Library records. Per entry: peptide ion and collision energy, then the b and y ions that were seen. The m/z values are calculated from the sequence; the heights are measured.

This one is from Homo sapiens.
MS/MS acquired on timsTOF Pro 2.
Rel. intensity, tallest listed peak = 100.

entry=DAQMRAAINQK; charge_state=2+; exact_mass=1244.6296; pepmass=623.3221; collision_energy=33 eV
 Product m/z           RA   assignment
      275.17         35.2           y2
      389.21         67.3           y3
      446.17         36.4           b4
      502.30         49.1           y4
      573.34         57.0           y5
      744.35         41.2           b7
      800.47         58.8           y7
      857.43         38.8           b8
      971.47        100.0           b9
     1059.57         57.6           y9
     1099.53         31.5          b10

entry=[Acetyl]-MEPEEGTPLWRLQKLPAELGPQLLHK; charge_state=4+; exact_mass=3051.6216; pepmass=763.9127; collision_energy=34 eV
 Product m/z           RA   assignment
      284.17        100.0           y2
      368.23         65.4         y6^2
      396.74         73.5         y7^2
      397.26        100.0           y3
      510.34         64.7           y4
      529.20         72.8           b4
      601.85         36.0        y11^2
      658.39         79.4        y12^2
      715.26         97.8           b6
      735.45         25.7           y6
      792.47         48.5           y7
      905.56         26.5           y8
      974.50         41.2        b16^2
     1074.54         47.1        b18^2
     1105.64         33.8          y10
     1119.17         52.9        y19^2
     1202.69         58.8          y11
     1262.72         47.1        y22^2
     1327.24         57.4        y23^2

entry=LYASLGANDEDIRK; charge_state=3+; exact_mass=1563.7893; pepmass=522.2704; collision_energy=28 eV
 Product m/z           RA   assignment
      277.15         78.1           b2
      416.30         45.2           y3
      509.25         99.3         y9^2
      565.79         30.8        y10^2
      609.31         92.5        y11^2
      644.83        100.0        y12^2
      660.37         39.7           y5
      726.36         15.8        y13^2
      775.39         43.1           y6
      889.44         50.7           y7
      960.47         49.3           y8
     1017.50         38.4           y9
     1418.69          6.2          b13

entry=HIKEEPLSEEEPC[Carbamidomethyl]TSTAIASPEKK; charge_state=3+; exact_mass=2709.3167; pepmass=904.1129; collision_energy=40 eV
 Product m/z           RA   assignment
      367.70         44.4         b6^2
      472.77          5.6         y9^2
      501.30         78.8           y4
      637.33         53.8           b5
      661.32        100.0        b11^2
      695.36         65.0        y13^2
      759.88         55.0        y14^2
      840.38         75.6        b14^2
      843.49         33.7           y8
      934.50         51.9           b8
      944.54         75.0           y9
     1031.57         74.4          y10
     1105.52         75.6        b20^2
     1132.62         42.5          y11
     1154.04         31.2        b21^2
     1218.57         45.0        b22^2
     1230.59         52.5        y22^2
     1292.65         22.5          y12
     1321.63         23.8          b11
     1389.70         26.9          y13

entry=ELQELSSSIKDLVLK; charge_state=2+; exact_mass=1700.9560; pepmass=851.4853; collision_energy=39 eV
 Product m/z           RA   assignment
      371.19         75.7           b3
      500.24        100.0           b4
      613.32         81.0           b5
      700.35         30.5           b6
      715.47         18.6           y6
      915.59         25.2           y8
     1002.62         30.5           y9
     1089.65         35.4          y10
     1202.74         27.4          y11

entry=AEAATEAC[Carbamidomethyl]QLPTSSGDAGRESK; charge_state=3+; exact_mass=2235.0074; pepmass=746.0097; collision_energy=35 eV
 Product m/z           RA   assignment
      272.12         30.3           b3
      343.16         48.7           b4
      647.35         19.7           y6
      804.32         55.3           b8
      896.91         50.0        y17^2
      947.43        100.0        y18^2
      982.95         54.0        y19^2
     1018.47         31.6        y20^2
     1045.46         45.4        b21^2

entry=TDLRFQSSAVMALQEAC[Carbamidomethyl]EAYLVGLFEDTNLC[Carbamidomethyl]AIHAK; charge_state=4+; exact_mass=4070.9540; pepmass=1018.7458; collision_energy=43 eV
 Product m/z           RA   assignment
      217.08          6.5           b2
      218.15          5.0           y2
      317.17          8.9         b5^2
      330.17          3.3           b3
      355.21         23.2           y3
      381.20          5.6         b6^2
      424.72          8.6         b7^2
      468.23          7.0         b8^2
      468.29         14.1           y4
      486.27          9.9           b4
      503.75         61.1         b9^2
      514.27          6.1         y9^2
      539.33         12.3           y5
      553.29         68.9        b10^2
      571.78          8.2        y10^2
      618.81         76.7        b11^2
      633.34         10.4           b5
      636.31          6.6        y11^2
      654.32        100.0        b12^2
      699.36         20.2           y6
      709.84          9.3        y12^2
      710.87         44.3        b13^2
      761.39         28.3           b6
      766.38          8.4        y13^2
      774.90         24.9        b14^2
      794.89         22.2        y14^2
      812.44          3.8           y7
      839.42         48.0        b15^2
      844.43         16.1        y15^2
      848.43         22.7           b7
      874.94         18.4        b16^2
      900.97         22.6        y16^2
      926.49          7.4           y8
      935.46          9.2           b8
      954.95          6.8        b17^2
      982.50         18.7        y17^2
     1006.50         61.6           b9
     1018.02         28.4        y18^2
     1019.47          8.4        b18^2
     1027.54         20.0           y9
     1054.99          5.5        b19^2
     1082.54         26.3        y19^2
     1105.56         66.4          b10
     1136.52          7.5        b20^2
     1142.56          9.0          y10
     1162.56         48.9        y20^2
     1193.06          7.0        b21^2
     1198.07         58.6        y21^2
     1236.60         19.1          b11
     1242.60          6.1        b22^2
     1262.60         50.3        y22^2
     1271.11          3.3        b23^2
     1271.60         12.4          y11
     1307.64         36.0          b12
     1326.63         52.0        y23^2
     1327.65          4.1        b24^2
     1383.17         16.3        y24^2
     1401.19          2.9        b25^2
     1418.67         19.2          y12
     1418.69         18.4        y25^2
     1420.73          8.2          b13
     1484.21         10.6        y26^2
     1531.76          2.8          y13
     1533.74          4.3        y27^2
     1548.78          4.0          b14
     1588.78         12.8          y14
     1677.83          4.2          b15
     1687.85          3.8          y15

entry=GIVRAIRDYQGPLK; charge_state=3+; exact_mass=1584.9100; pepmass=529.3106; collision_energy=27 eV
 Product m/z           RA   assignment
      357.25         44.9           y3
      383.76         36.1         b7^2
      414.27         29.2           y4
      441.27         44.9         b8^2
      497.32         19.3           b5
      522.80         42.3         b9^2
      586.83         47.2        b10^2
      615.34        100.0        b11^2
      663.87         38.4        b12^2
      705.39         19.7           y6
      720.41         87.5        b13^2

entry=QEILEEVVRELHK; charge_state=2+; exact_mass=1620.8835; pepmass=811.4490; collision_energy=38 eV
 Product m/z           RA   assignment
      371.19         76.7           b3
      397.26         46.6           y3
      484.28         61.2           b4
      526.30         74.1           y4
      613.32         68.9           b5
      682.40         65.5           y5
      742.36         68.1           b6
      781.47         82.8           y6
      841.43         44.8           b7
      880.54         39.6           y7
      940.50        100.0           b8
     1009.58         45.7           y8
     1138.62         92.2           y9
     1225.64         57.8          b10
     1251.71          7.8          y10
     1338.73         73.3          b11
     1364.79         84.5          y11
     1475.79         42.2          b12

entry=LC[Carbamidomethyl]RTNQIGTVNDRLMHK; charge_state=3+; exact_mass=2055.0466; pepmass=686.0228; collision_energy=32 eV
 Product m/z           RA   assignment
      342.70         46.4         y5^2
      387.19         27.4         b6^2
      430.22         43.0           b3
      457.24         82.7         y7^2
      585.81         87.2        y10^2
      763.40        100.0        y13^2
      764.89         79.9        b13^2
      773.37         40.8           b6
      799.42         43.0           y6
      886.95         79.3        b15^2
      913.47         73.7           y7
      955.48         74.3        b16^2
     1170.60         27.9          y10

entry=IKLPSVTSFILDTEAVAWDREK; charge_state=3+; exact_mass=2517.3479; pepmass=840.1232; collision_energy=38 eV
 Product m/z           RA   assignment
      242.19         87.1           b2
      355.27         95.7           b3
      370.24         77.0         b7^2
      602.80        100.0        y10^2
      638.42         59.7           b6
      708.41         79.2        b13^2
      733.36         51.8           y5
      739.47         24.5           b7
      773.40         77.0        y13^2
      804.40         28.1           y6
      808.45         64.0        b15^2
      903.47         30.9           y7
      940.97         82.7        y16^2
      973.57         24.5           b9
      990.51         71.9        y17^2
     1034.02         36.7        y18^2
     1044.06         87.1        b19^2
     1082.55         66.2        y19^2
     1086.66          8.6          b10
     1103.55         27.3           y9
     1139.09         43.9        y20^2
     1204.60         60.4          y10
     1314.77         50.3          b12
     1319.62         93.5          y11

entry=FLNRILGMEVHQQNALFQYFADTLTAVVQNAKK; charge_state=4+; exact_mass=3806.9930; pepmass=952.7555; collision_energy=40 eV
 Product m/z           RA   assignment
      479.79         39.9         y9^2
      536.33         56.7        y10^2
      588.35         99.3           y5
      644.37         84.5        y12^2
      644.39          6.8           b5
      655.86         66.9        b11^2
      687.41         41.9           y6
      719.88         76.4        b12^2
      757.47         44.6           b6
      783.91         83.1        b13^2
      786.48         39.2           y7
      857.52         68.9           y8
      876.45        100.0        b15^2
      933.00         69.6        b16^2
      958.57         39.2           y9
     1006.53         40.6        b17^2
     1070.56         89.8        b18^2
     1071.65         17.6          y10
     1074.58         66.2           b9
     1152.09         81.1        b19^2
     1172.70         46.6          y11
     1225.63         39.2        b20^2
     1310.70         84.5          b11